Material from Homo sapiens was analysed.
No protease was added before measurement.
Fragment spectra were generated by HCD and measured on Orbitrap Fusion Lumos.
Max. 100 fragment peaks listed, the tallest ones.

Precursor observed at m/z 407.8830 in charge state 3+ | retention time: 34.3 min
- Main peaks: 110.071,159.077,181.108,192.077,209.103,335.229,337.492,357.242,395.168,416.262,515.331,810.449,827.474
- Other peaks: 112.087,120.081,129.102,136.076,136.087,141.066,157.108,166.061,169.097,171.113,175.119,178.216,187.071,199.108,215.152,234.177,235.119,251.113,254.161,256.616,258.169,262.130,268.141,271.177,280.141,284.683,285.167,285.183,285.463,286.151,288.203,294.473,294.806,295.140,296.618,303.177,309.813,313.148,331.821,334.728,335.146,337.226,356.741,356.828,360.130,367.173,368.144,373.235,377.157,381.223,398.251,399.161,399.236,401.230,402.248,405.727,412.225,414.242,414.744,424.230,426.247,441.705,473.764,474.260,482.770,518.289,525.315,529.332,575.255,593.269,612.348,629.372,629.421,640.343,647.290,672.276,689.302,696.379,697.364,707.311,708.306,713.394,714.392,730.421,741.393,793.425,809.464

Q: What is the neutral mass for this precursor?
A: 1220.627 Da = 3 × (m/z − 1.00728).

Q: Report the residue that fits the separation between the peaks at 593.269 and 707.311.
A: It works out to 114.042, which fits asparagine (N) (residue mass 114.043).

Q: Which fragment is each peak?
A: 288.203 (y_2) | 416.262 (y_3) | 515.331 (y_4) | 258.169 (y_4^2+) | 629.372 (y_5) | 730.421 (y_6) | 827.474 (y_7) | 414.242 (y_7^2+) | 482.770 (y_8^2+) | 518.289 (y_9^2+) | 187.071 (b_2) | 395.168 (b_4) | 593.269 (b_6) | 707.311 (b_7) | 271.177 (y_2-NH3) | 398.251 (y_3-H2O) | 399.236 (y_3-NH3) | 612.348 (y_5-NH3) | 713.394 (y_6-NH3) | 809.464 (y_7-H2O) | 810.449 (y_7-NH3) | 405.727 (y_7-NH3^2+) | 473.764 (y_8-H2O^2+) | 474.260 (y_8-NH3^2+) | 377.157 (b_4-H2O) | 575.255 (b_6-H2O) | 689.302 (b_7-H2O) | 159.077 (a_2) | 367.173 (a_4) | 171.113 (int(PT-CO)) | 181.108 (int(AH-CO)) | 199.108 (int(PT)) | 209.103 (int(AH)) | 235.119 (int(HP)) | 280.141 (int(AAH)) | 285.167 (int(QR)) | 295.140 (int(PTN-H2O)) | 313.148 (int(PTN)) | 696.379 (int(PTNVQR)) | 110.071 (imm H) | 112.087 (imm R-NH3)

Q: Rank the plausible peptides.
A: DAAHPTNVQRL, 99%

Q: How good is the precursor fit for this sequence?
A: Error +0.8 ppm vs. calculated m/z 407.8827.

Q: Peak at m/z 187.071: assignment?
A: The annotation at m/z 187.071 is b_2, which stands for the first 2 residues (DA), charge 1+.

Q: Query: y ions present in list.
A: y2, y3, y4, y5, y6, y7, y8 and y9.